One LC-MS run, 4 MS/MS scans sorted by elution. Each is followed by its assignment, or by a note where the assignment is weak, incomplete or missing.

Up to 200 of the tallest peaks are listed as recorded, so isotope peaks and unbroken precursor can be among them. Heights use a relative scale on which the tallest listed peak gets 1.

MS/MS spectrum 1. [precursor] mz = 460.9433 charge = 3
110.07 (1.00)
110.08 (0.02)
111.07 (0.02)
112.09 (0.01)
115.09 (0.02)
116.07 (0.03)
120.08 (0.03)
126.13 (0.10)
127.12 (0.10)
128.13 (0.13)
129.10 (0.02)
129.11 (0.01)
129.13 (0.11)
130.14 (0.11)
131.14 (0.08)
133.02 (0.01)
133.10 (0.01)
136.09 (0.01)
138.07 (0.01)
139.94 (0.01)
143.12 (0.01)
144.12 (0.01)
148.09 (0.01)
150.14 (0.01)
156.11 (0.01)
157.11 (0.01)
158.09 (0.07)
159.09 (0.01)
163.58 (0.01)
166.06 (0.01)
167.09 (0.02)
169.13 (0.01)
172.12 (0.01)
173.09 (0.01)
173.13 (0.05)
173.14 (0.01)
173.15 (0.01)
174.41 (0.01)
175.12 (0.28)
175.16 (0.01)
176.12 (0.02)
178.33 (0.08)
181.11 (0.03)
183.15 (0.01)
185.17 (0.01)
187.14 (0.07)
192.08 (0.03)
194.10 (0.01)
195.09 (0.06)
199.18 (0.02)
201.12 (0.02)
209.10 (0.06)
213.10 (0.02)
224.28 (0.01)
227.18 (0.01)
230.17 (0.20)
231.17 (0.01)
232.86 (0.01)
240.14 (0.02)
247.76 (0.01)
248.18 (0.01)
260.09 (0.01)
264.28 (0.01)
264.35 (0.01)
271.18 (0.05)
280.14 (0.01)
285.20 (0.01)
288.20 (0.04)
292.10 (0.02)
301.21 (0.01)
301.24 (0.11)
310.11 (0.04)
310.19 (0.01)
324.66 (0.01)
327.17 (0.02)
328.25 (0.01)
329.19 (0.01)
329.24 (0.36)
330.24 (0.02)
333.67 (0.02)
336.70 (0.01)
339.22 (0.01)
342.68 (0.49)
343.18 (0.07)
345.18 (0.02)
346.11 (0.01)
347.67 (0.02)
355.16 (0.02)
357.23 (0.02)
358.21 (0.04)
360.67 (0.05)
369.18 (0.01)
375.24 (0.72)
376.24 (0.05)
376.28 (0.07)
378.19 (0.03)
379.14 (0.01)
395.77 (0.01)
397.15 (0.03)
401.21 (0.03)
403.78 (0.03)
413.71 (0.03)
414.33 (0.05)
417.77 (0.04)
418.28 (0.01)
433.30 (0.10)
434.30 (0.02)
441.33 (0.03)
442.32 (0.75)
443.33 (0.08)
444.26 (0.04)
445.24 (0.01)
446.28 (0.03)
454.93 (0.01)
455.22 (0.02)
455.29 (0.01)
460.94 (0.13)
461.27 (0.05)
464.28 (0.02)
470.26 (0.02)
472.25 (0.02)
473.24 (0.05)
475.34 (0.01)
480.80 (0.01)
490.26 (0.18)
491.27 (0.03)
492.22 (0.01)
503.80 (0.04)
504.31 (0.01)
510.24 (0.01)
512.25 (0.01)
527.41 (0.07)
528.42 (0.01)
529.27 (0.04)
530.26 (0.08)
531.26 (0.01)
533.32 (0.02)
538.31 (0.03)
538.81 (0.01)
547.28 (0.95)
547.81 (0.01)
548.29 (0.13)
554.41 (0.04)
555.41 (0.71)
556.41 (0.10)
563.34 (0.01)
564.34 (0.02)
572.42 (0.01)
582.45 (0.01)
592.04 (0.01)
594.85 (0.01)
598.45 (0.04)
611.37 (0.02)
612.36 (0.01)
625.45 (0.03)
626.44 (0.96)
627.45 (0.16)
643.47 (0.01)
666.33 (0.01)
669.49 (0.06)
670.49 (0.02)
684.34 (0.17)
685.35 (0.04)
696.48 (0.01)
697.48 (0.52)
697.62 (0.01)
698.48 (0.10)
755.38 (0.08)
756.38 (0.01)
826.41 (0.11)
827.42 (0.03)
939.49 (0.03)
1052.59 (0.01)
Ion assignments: -
Candidates: no reliable match

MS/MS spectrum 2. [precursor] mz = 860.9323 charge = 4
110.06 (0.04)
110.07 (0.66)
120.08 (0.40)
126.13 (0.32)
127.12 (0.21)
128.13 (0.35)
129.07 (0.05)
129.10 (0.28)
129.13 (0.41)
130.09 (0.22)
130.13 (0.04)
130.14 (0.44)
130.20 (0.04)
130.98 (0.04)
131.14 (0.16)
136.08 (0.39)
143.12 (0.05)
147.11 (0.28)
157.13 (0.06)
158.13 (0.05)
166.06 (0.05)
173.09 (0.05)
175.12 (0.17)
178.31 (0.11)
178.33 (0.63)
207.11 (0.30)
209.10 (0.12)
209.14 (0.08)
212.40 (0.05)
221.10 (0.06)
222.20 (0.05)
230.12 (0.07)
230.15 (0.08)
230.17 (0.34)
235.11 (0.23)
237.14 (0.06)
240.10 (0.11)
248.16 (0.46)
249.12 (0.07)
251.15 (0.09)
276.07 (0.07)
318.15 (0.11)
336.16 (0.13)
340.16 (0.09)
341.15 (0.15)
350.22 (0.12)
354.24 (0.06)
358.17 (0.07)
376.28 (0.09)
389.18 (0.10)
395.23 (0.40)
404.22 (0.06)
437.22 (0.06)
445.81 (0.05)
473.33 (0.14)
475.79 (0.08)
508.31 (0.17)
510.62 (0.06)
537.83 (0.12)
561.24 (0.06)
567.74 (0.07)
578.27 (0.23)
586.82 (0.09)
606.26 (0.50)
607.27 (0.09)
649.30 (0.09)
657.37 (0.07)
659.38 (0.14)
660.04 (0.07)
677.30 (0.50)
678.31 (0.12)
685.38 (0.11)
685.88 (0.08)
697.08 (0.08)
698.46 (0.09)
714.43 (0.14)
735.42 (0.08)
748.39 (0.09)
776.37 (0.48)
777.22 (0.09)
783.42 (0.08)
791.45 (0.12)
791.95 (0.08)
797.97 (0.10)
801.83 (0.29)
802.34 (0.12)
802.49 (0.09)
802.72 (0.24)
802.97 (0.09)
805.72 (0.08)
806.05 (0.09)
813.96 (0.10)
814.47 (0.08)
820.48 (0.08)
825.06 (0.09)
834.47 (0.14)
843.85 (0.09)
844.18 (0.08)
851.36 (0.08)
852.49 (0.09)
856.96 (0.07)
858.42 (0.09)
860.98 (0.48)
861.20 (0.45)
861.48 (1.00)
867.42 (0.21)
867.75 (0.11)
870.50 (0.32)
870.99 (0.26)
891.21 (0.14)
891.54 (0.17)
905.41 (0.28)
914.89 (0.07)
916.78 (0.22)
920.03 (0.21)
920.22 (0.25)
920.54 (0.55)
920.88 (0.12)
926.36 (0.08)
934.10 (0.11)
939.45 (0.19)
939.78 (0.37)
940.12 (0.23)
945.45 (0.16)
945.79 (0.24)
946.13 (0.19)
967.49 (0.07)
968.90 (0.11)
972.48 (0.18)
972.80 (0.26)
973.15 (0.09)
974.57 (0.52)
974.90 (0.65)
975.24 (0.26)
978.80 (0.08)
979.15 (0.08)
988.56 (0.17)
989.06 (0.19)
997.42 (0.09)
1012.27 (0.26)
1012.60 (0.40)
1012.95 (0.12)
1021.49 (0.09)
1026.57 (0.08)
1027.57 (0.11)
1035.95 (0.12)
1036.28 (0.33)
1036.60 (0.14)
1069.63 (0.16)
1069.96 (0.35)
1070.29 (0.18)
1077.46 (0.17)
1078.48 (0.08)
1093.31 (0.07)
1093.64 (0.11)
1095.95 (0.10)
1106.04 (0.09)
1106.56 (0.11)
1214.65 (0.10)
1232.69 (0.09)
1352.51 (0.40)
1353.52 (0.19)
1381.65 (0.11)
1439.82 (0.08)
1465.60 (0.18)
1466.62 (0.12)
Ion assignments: -
Candidates: none found

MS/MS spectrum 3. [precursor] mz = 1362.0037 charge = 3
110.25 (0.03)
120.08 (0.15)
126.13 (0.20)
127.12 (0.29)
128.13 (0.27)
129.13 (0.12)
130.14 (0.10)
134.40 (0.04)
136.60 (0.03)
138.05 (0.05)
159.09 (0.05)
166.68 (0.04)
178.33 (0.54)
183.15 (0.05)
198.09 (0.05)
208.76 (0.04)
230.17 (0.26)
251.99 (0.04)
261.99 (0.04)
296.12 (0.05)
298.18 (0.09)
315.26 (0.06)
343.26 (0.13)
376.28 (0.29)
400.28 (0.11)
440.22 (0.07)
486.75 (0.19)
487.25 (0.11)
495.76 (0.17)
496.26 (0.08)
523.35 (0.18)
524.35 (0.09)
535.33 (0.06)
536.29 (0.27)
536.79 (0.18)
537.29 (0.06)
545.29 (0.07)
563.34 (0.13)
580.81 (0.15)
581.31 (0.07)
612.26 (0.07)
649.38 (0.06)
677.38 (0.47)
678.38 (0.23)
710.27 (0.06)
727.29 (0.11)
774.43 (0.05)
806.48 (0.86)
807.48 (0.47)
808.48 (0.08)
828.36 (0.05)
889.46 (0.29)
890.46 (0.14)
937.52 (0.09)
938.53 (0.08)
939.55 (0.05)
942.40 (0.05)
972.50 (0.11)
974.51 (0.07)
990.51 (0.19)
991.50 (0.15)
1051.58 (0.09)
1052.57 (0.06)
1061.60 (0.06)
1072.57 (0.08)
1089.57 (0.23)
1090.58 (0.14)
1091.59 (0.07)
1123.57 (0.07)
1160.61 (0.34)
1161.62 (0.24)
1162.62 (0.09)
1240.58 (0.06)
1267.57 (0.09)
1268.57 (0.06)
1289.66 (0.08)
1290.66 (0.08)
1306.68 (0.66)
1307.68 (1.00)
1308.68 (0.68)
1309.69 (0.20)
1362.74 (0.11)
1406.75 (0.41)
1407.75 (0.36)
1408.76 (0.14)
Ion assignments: -
Candidates: no confident match

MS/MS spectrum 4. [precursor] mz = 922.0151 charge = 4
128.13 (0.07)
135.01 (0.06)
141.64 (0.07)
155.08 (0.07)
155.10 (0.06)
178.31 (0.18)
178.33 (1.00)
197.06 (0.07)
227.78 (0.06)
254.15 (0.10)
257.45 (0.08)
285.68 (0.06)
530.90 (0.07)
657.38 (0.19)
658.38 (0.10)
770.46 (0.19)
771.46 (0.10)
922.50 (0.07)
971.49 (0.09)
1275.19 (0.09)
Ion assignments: -
Candidates: unknown

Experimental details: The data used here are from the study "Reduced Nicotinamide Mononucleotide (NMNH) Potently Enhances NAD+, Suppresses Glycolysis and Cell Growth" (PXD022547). Sample: Homo sapiens. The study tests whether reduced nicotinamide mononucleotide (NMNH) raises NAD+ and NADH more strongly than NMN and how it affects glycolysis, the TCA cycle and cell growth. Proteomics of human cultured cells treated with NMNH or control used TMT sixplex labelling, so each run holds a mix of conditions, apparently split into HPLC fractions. Proteins were digested with trypsin. Spectra were acquired by HCD fragmentation; the instrument was Orbitrap Fusion Lumos.